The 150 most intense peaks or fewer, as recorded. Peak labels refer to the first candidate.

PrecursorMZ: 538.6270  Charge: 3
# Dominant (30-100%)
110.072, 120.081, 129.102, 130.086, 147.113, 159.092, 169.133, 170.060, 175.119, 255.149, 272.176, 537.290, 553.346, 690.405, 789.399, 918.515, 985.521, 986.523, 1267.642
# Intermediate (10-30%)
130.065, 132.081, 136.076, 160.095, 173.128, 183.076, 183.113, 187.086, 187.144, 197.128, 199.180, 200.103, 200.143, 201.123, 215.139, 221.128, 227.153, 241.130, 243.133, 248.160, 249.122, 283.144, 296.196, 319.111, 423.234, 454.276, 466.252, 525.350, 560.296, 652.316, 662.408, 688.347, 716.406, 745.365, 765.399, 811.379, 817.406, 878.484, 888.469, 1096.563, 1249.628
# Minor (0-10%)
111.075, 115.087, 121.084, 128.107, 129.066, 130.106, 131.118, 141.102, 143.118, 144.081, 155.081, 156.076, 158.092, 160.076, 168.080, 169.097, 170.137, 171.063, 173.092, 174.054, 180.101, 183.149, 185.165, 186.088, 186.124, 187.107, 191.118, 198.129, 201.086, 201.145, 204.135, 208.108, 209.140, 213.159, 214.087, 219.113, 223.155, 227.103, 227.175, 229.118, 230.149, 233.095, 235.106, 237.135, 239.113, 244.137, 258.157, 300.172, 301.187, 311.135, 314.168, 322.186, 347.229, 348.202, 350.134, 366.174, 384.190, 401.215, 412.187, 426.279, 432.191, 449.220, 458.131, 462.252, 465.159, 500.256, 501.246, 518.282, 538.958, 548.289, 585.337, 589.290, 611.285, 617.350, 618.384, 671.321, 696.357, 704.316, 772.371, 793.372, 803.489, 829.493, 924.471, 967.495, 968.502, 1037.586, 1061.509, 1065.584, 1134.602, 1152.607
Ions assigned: 147.11 y1 +K | 248.16 y2 +T | 347.23 y3 +V | 462.25 y4 +D | 696.36 y6 +FS | 811.38 y7 +D | 924.47 y8 +L | 258.16 b2 +TR | 454.28 b4 +PV | 553.35 b5 +V | 690.41 b6 +H | 803.49 b7 +L | 918.52 b8 +D | 1065.58 b9 +F | 1152.61 b10 +S | 1267.64 b11 +D | 129.10 y1-18 | 130.09 y1-17 | 230.15 y2-18 | 793.37 y7-18 | 241.13 b2-17 | 1134.60 b10-18 | 1249.63 b11-18 | 426.28 a4 | 525.35 a5 | 662.41 a6 | 1037.59 a9 | 296.20 internal PVV | 350.13 internal DFS | 366.17 internal HLD | 465.16 internal DFSD | 110.07 H immonium | 120.08 F immonium | 111.08 H immonium 13C | 121.08 F immonium 13C | 130.11 y1-18 13C
Sequences that fit:
1. TRPVVHLDFSDVTK 0.99
PTMs: none
Molecular formula: C72H116N20O22
Monoisotopic mass: 1612.8573 Da
Mass error: +1.2 ppm
Explained intensity: 33%
Backbone bonds with an ion: 11 of 13
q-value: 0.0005
Termini: one end was not made by the enzyme
Residues the ladder does not order: T1-R2, P3-V4

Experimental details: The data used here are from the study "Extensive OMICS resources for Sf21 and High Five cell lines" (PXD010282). Species listed for the study: Spodoptera frugiperda and Trichoplusia ni. Experimental condition: strain: Sf21; material: cells; extract: tryptic peptides, high pH reversed-phase prefractionated; method: MaxQuant Andromeda peak list, HCD FTMS. Enzyme: trypsin. The peak lists were processed by MaxQuant, which moves fragments of known charge to their 1+ m/z.